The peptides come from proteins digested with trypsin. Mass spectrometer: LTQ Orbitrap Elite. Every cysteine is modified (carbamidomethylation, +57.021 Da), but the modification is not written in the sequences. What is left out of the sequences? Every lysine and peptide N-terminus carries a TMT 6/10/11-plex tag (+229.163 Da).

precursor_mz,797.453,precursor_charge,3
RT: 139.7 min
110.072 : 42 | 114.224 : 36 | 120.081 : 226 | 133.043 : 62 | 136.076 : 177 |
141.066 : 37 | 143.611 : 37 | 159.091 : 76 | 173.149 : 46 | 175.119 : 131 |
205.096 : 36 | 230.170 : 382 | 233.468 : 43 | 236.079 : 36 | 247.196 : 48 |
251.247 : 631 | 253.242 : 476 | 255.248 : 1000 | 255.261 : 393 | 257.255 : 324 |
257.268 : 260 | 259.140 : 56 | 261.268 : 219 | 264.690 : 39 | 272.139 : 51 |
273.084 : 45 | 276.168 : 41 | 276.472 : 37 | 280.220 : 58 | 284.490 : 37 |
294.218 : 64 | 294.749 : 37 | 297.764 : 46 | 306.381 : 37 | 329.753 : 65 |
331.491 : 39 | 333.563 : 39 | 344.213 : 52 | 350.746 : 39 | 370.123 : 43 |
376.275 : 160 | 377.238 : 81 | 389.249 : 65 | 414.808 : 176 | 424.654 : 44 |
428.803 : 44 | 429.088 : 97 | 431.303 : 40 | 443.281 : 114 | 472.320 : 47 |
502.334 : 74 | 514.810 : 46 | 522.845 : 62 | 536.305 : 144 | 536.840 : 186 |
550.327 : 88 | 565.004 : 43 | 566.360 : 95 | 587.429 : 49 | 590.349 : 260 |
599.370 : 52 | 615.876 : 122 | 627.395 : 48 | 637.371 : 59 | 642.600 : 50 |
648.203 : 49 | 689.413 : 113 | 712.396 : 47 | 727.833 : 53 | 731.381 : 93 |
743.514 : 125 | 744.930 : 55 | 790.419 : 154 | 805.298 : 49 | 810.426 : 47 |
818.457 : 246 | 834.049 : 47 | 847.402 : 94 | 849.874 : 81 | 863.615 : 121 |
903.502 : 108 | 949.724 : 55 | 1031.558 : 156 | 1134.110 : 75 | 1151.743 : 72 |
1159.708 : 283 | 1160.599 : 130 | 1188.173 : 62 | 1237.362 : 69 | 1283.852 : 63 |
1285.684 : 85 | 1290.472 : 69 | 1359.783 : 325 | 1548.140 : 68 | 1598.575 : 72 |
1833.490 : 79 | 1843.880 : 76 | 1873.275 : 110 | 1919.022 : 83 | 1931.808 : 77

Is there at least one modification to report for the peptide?
No reportable modification.

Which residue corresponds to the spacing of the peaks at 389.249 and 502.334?
Peak-to-peak difference 113.085; matches leucine or isoleucine (L/I), residue mass 113.084.

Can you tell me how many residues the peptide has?
Residues: 17.

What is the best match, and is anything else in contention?
KVGISESAEQICQLLTR
Confidence: very strong, 99%

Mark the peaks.
cleaved tag = 230.170 | b9 = 1359.783 | b7 = 1159.708 | b6(2+) = 536.840 | y8 = 1031.558 | y6 = 790.419 | y1 = 175.119 | y9 = 1160.599 | b3 = 743.514 | b8(2+) = 615.876 | y7 = 903.502 | y4 = 502.334 | y3 = 389.249 | b1(2+) = 294.218 | imm C(cam) = 133.043 | y2-NH3 = 259.140 | b1 = 587.429 | b5(2+) = 472.320 | b4(2+) = 428.803 | y2 = 276.168

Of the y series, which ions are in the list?
y1, y2, y3, y4, y6, y7, y8 and y9.